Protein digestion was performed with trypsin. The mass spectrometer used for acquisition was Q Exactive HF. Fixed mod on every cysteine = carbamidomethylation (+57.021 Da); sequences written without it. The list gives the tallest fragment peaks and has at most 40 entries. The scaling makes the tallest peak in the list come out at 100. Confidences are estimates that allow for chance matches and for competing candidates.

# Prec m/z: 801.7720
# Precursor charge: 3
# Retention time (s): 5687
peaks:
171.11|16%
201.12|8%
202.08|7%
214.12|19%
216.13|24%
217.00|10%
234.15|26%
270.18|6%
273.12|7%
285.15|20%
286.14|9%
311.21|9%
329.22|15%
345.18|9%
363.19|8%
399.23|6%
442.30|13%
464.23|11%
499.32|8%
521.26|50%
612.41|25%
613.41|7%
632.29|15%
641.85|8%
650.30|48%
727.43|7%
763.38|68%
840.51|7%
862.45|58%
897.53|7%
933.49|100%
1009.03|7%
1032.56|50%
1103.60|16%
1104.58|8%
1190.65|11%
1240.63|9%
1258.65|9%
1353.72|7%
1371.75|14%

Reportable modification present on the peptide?
No modifications to list.

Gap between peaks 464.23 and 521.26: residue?
Here the gap is 57.03, a match for glycine (G) with its residue mass of 57.02.

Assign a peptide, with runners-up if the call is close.
SKIIGIDLGTTNSAVAVLEGTESK
Match confidence: 0.99

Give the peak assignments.
234.15  y2
363.19  y3
464.23  y4
521.26  y5
650.30  y6
763.38  y7
862.45  y8
933.49  y9
1032.56  y10
1103.60  y11
216.13  b2
329.22  b3
442.30  b4
499.32  b5
612.41  b6
727.43  b7
840.51  b8
897.53  b9
1371.75  b14
345.18  y3-H2O
632.29  y6-H2O
311.21  b3-H2O
641.85  b13-H2O 2+
1353.72  b14-H2O
171.11  int IG
202.08  int NS
270.18  int VAV
273.12  int NSA
286.14  int GID
399.23  int IGID

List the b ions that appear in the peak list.
b2, b3, b4, b5, b6, b7, b8, b9 and b14.

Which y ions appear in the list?
y2, y3, y4, y5, y6, y7, y8, y9, y10 and y11.

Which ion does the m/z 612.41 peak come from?
The peak at m/z 612.41 belongs to b6, i.e. the first 6 residues (SKIIGI), charge 1+.

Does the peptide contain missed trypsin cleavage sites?
1, C-terminal to K2.